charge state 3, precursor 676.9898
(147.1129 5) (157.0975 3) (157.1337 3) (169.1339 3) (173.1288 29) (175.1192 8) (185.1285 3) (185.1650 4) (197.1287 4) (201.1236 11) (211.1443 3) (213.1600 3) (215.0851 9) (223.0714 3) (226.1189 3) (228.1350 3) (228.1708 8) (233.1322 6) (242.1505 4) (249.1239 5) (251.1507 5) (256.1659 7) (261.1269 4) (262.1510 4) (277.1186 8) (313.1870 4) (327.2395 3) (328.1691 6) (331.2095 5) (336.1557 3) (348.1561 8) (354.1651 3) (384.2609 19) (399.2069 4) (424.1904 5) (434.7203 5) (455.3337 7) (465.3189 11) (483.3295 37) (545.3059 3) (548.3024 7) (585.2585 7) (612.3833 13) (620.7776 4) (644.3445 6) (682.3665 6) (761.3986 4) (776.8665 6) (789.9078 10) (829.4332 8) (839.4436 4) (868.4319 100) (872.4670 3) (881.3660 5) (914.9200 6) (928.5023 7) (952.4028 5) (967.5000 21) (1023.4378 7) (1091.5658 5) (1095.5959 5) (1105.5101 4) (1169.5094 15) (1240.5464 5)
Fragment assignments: y1 +K at 147.1129, y9 at 1169.5094, y9^2 at 585.2585, y10 +A at 1240.5464, y10^2 at 620.7776, y13^2 +ALQ at 776.8665, y15^2 +FE at 914.9200, b2 +TV at 201.1236, y2-H2O at 228.1708, y9-CH4SO at 1105.5101, a2 at 173.1288
Sequences that fit:
1. TVFEALQAPAC[Nethylmaleimide]HENM[Oxidation]VK 90%
Modifications: N-ethylmaleimide on C11 and oxidation on M15
Formula: C88H137N23O28S2
Monoisotopic mass: 2027.9445 Da
Share of listed intensity explained: 19%
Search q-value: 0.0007
Residues whose order the peaks leave open: T1-V2, F3-E4, A5-Q7, P9-V16
Likely co-fragmented peptide: VGVKVPQFSFSR, 2+, precursor 675.88. Ions: b2 at 157.0975, y1 at 175.1192, b3 at 256.1659, y2 at 262.1510, b4 at 384.2609, b5 at 483.3295, y7 at 868.4319, y8 at 967.5000, y9 at 1095.5959

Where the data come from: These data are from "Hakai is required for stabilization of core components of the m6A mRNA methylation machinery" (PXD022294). Sample from Drosophila melanogaster. S2R+ cells depleted by dsRNA over 6 days, MG132 for 6 h before RIPA lysis; SILAC heavy/light lysates mixed 1:1, in-gel trypsin digestion, C18 StageTips; LC-MS/MS on Q Exactive Plus, MaxQuant quantification. Experimental condition: strain: S2R+; material: cells; genotype: control knockdown (lacZ dsRNA). Enzymatic digestion was performed using trypsin. The measurements used Q Exactive Plus as the mass spectrometer and HCD for fragmentation.